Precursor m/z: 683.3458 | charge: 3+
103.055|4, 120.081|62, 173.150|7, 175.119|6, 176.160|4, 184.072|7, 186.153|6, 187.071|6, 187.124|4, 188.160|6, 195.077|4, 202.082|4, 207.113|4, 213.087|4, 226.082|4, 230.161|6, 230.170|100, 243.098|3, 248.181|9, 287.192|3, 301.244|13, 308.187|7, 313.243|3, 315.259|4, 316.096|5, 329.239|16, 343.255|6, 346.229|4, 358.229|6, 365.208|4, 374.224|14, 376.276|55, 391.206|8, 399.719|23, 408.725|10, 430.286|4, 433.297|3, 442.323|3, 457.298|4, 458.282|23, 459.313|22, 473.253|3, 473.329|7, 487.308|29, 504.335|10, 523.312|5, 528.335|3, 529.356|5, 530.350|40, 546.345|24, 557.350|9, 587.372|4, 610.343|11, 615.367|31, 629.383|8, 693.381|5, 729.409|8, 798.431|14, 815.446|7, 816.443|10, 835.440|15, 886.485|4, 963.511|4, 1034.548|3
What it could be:
* (+229.16)-GSLQNSFAAGEM(+15.99)SM(+15.99)K(+229.16) | almost certain
Formula: C80[13C]8H144N20[15N]2O29S2
Explained intensity: 54%
Precursor neutral mass: 2047.016 Da
Interpreted peaks:
103.055|4 <?>, 120.081|62 <F immonium>, 173.150|7 <?>, 175.119|6 <?>, 176.160|4 <?>, 184.072|7 <?>, 186.153|6 <?>, 187.071|6 <?>, 187.124|4 <?>, 188.160|6 <?>, 195.077|4 <?>, 202.082|4 <?>, 207.113|4 <?>, 213.087|4 <?>, 226.082|4 <?>, 230.161|6 <?>, 230.170|100 <tag ion>, 243.098|3 <?>, 248.181|9 <?>, 287.192|3 <b1>, 301.244|13 <?>, 308.187|7 <?>, 313.243|3 <?>, 315.259|4 <?>, 316.096|5 <?>, 329.239|16 <?>, 343.255|6 <?>, 346.229|4 <a2>, 358.229|6 <?>, 365.208|4 <?>, 374.224|14 <b2>, 376.276|55 <y1>, 391.206|8 <?>, 399.719|23 <?>, 408.725|10 <?>, 430.286|4 <?>, 433.297|3 <?>, 442.323|3 <?>, 457.298|4 <?>, 458.282|23 <?>, 459.313|22 <a3>, 473.253|3 <?>, 473.329|7 <?>, 487.308|29 <b3>, 504.335|10 <?>, 523.312|5 <y2>, 528.335|3 <?>, 529.356|5 <?>, 530.350|40 <?>, 546.345|24 <y3-CH4SO>, 557.350|9 <?>, 587.372|4 <a4>, 610.343|11 <y3>, 615.367|31 <b4>, 629.383|8 <?>, 693.381|5 <y4-CH4SO>, 729.409|8 <b5>, 798.431|14 <b6-H2O>, 815.446|7 <?>, 816.443|10 <b6>, 835.440|15 <?>, 886.485|4 <?>, 963.511|4 <b7>, 1034.548|3 <b8>

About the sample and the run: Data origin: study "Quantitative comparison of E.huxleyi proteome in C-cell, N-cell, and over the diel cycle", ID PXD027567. Organism: Emiliania huxleyi. Cells sonicated in SDS buffer, FASP/on-filter tryptic digest, TMT labelling, C18 desalting; nanoLC (EASY-nLC 1000, C18, 4 h gradient) on Q Exactive HF. Digest: trypsin. The instrument was Q Exactive HF, and the fragmentation method was HCD.